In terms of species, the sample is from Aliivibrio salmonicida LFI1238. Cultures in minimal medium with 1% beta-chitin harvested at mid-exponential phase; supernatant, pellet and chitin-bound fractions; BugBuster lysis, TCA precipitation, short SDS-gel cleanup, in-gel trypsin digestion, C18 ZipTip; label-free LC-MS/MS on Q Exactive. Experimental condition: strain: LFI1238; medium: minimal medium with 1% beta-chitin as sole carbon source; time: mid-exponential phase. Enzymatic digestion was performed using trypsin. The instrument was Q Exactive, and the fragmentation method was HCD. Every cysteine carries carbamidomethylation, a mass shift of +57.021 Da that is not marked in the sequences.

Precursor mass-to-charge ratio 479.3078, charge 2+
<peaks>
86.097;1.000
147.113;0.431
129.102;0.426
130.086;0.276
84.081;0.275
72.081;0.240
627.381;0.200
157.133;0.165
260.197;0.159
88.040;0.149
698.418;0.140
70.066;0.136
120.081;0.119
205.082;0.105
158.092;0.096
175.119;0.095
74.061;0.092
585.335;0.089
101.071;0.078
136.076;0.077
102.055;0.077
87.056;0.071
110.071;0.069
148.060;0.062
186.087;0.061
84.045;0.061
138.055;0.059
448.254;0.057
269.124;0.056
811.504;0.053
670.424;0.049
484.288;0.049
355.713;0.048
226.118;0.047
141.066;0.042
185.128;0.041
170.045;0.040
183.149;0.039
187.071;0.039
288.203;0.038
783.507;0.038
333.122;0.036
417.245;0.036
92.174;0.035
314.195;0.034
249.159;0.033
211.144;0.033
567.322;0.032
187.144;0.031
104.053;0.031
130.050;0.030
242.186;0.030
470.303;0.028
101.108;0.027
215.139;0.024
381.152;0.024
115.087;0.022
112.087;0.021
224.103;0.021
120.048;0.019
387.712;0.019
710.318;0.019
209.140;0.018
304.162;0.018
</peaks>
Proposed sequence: RVVETLLK (99%)
PTMs: none | Chemical formula: C43H80N12O12 | Monoisotopic mass: 956.6019 Da | Precursor error: -0.9 ppm | Taxon: Aliivibrio salmonicida | Residues whose order the peaks leave open: R1-E4
Fragment ions: 147.113: y1; 260.197: y2; 484.288: b4; 585.335: b5; 698.418: b6; 811.504: b7; 129.102: y1-H2O; 130.086: y1-NH3; 242.186: y2-H2O; 567.322: b5-H2O; 670.424: a6; 783.507: a7; 470.303: precursor-H2O++; 187.144: internal-TL-CO; 215.139: internal-TL; 72.081: V immonium; 74.061: T immonium; 84.045: E-H2O immonium; 84.081: K-NH3 immonium; 86.097: L/I immonium; 101.108: K immonium; 102.055: E immonium; 112.087: R-NH3 immonium